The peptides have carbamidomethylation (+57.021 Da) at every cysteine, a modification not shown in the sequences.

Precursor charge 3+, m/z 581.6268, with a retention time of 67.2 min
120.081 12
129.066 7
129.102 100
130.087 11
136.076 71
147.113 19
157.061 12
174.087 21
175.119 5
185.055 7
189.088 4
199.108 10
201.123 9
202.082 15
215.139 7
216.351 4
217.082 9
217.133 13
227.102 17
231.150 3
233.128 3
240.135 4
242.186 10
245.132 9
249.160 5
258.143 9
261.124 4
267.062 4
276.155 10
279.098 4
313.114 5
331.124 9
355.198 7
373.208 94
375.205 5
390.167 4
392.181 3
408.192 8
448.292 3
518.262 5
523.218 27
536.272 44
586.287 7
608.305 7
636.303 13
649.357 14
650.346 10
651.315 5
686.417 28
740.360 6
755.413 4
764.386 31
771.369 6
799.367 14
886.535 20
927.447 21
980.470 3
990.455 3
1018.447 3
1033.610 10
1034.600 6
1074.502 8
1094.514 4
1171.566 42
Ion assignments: 120.081 is immonium F | 129.102 is y1-18 | 130.087 is y1-17 | 136.076 is immonium Y | 147.113 is y1 | 174.087 is a2 | 185.055 is b2-17 | 189.088 is int SE-28 | 199.108 is int PE-28 | 202.082 is b2 | 217.082 is int SE | 227.102 is int PE | 233.128 is int YP-28 | 242.186 is int LK | 258.143 is y2-18 | 261.124 is int YP | 276.155 is y2 | 279.098 is int YD | 313.114 is b3-18 | 331.124 is b3 | 355.198 is y3-18 | 373.208 is y3 | 390.167 is int YPE | 392.181 is int YDI | 408.192 is int PFY | 518.262 is y4-18 | 523.218 is int PFYD | 536.272 is y4 | 586.287 is y9^2 | 636.303 is int PFYDI | 649.357 is y5 | 764.386 is y6 | 799.367 is int PFYDIY | 927.447 is y7 | 1094.514 is b9 | 1171.566 is y9
Peptide: NSELKPFYDIYPEK, probability 0.99
PTMs: none | Calculated mass: 1741.8563 Da | Cleavages seen: 10 of 13 | From protein: Alpha-1,4 glucan phosphorylase (glgP, A0AAX1K2T9) | Observed mass: 1741.859 Da

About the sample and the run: Organism: Streptococcus mutans serotype C. Sample conditions: material: cytoplasmic membrane; medium: Terleckyj defined medium; genotype: wild type. Enzyme: trypsin. For these measurements the instrument was Q Exactive HF.